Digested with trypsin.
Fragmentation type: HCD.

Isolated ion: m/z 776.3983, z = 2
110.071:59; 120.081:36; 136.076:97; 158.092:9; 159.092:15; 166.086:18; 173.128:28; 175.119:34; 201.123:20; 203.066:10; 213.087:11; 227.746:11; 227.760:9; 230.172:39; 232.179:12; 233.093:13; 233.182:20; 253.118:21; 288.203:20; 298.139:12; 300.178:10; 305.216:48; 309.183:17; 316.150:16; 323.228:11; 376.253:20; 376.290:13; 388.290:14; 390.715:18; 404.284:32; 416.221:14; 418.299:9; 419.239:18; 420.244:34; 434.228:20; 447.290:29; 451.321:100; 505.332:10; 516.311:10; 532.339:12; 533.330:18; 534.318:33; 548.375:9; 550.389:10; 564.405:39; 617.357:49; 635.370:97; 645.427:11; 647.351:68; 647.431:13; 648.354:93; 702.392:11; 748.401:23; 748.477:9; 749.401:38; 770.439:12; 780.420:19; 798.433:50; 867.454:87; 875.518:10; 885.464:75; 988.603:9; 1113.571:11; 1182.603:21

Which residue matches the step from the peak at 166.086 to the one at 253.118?
The residue mass of serine (S) is 87.032, which matches the gap of 87.032.

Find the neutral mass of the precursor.
1550.782 Da, the result of (m/z minus 1.00728) times 2.

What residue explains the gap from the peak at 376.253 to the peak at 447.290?
The gap equals 71.037 and corresponds to alanine (A), which has a residue mass of 71.037.

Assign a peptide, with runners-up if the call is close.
{"[TMTpro]-AASTYSIDSVSF": "99%"}

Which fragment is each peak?
- y1, 166.086
- y2, 253.118
- b1, 376.253
- b2, 447.290
- b3, 534.318
- b4, 635.370
- b5, 798.433
- b6, 885.464
- b8, 1113.571
- b3-H2O, 516.311
- b4-H2O, 617.357
- b5-H2O, 780.420
- b6-H2O, 867.454
- b9-H2O, 1182.603
- a5, 770.439
- internal-SID-H2O, 298.139
- internal-SID, 316.150
- immonium F, 120.081
- immonium Y, 136.076
- intact tag, 305.216

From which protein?
Lysosome-associated membrane glycoprotein 2 (LAMP2, P13473), residues 105 to 116.